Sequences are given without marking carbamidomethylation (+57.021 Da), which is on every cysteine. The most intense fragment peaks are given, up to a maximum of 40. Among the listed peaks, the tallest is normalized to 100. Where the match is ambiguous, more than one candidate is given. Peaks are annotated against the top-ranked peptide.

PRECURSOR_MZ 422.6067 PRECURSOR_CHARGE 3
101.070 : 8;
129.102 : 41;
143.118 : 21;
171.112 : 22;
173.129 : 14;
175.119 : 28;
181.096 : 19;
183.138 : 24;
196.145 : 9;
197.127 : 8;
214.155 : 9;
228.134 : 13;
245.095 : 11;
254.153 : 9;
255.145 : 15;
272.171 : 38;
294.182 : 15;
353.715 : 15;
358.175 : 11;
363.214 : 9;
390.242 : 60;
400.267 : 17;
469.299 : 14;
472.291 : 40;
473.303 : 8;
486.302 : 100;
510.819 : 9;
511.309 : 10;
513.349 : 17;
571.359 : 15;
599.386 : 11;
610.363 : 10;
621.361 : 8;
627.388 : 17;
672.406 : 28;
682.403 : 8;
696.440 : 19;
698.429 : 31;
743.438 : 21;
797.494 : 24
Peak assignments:
  175.119 y1 +R
  272.171 y2 +P
  400.267 y3 +K
  513.349 y4 +L
  627.388 y5 +N
  698.429 y6 +A
  797.494 y7 +V
  255.145 y2-NH3
  610.363 y5-NH3
  511.309 y9-NH3²⁺
  101.070 immonium Q
Possible peptides:
* KVQIVANLKPR | 99%
PTMs: none | Elemental formula: C57H104N18O14 | Error: +0.3 ppm | Bonds covered: 7 of 10 | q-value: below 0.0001 | Residues whose order the peaks leave open: K1-I4
Likely also present: M(+15.99)PIPTLR, charge 2, m/z 422.24; its peaks: b2 245.095, b3 358.175, y4 486.302, y5 599.386, y6 696.440

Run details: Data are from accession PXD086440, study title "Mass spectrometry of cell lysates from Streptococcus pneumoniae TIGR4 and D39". The study's record names Streptococcus pneumoniae TIGR4 and Streptococcus pneumoniae D39. Digest: trypsin. Measured on Q Exactive HF.